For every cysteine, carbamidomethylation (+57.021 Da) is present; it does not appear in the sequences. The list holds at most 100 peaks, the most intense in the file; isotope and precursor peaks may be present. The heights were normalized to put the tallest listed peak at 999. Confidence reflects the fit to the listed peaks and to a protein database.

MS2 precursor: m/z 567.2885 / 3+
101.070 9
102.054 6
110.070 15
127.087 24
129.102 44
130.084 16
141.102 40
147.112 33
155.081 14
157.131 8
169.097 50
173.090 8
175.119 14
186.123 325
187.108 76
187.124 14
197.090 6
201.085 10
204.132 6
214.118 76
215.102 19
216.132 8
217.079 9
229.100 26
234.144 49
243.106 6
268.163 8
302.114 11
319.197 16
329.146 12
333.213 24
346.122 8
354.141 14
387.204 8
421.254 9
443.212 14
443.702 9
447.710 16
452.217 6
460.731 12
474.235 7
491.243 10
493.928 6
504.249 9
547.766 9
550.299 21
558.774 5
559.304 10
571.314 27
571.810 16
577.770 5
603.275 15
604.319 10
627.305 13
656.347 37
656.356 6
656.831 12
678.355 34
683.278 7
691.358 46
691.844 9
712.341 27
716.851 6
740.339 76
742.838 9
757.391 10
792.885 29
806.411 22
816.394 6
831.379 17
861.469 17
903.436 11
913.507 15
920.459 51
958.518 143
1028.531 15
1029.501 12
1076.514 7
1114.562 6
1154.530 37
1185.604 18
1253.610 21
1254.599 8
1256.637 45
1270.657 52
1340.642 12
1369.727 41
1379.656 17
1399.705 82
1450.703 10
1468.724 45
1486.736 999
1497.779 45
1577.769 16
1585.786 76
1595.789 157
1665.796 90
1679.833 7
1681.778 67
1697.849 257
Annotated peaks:
- y1 +K, 147.112
- y2 +S, 234.144
- y3 +V, 333.213
- y5 +PE, 559.304
- y6 +P, 656.356
- y8 +RT, 913.507
- y9 +D, 1028.531
- y10++ +L, 571.314
- y11 +E, 1270.657
- y12 +E, 1399.705
- y13 +S, 1486.736
- y14 +V, 1585.786
- b2 +NV, 214.118
- y1-H2O, 129.102
- y1-NH3, 130.084
- y2-H2O, 216.132
- y12-H2O++, 691.358
- y12-NH3++, 691.844
- y13-H2O, 1468.724
- b2-NH3, 197.090
- a2, 186.123
- int VS-H2O, 169.097
- int VS, 187.108
- int SEE, 346.122
- imm. E, 102.054
Peptide call: NVSEELDRTPPEVSK
Match confidence: confident, 99%
PTMs: none
Elemental formula: C71H118N20O28
Calculated monoisotopic mass: 1698.8424 Da
Mass error: +0.7 ppm
Explained intensity: 53%
Backbone bonds with an ion: 12 of 14
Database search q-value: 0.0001
Stretches of unproven order: R8-T9, P11-E12

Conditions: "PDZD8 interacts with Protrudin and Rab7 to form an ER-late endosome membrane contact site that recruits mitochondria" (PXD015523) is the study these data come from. Organism: Homo sapiens. The study identifies interaction partners of the ER protein PDZD8 and of Protrudin (ZFYVE27) to characterise an ER–late endosome membrane contact site. Endogenous proteins were immunoprecipitated from crosslinked HCT116 cells with anti-PDZD8 or anti-Protrudin antibodies, or without antibody as control, in three biological replicates each, and analysed by label-free mass spectrometry. Recorded for this sample: strain: HCT116; material: cells; treatment: DSP crosslinking; extract: immunoprecipitation, on-bead tryptic digest. Proteins were digested with trypsin. Measured on Q Exactive Plus. Fragments with a clear isotope pattern were recalculated as singly charged ions.